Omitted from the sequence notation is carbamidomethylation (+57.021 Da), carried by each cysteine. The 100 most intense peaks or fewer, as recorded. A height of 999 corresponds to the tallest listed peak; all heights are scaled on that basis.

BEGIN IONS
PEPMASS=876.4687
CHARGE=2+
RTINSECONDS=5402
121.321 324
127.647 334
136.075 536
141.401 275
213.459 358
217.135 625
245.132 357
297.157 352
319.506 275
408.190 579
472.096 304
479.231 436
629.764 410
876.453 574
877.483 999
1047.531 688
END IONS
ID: MLYAIIATDVANSLEK
Confidence: high, 90%
Mods: none | Calculated monoisotopic mass: 1750.9175 Da | Precursor mass error: +3.0 ppm | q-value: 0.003 | Stretches of unproven order: M1-L2, A7-K16
Peaks accounted for: {"136.075": "immonium Y", "217.135": "a(2)", "245.132": "b(2)", "408.190": "b(3)", "479.231": "b(4)", "1047.531": "y(10)"}

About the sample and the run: The protease used was trypsin. Instrument and fragmentation method: Q Exactive, HCD.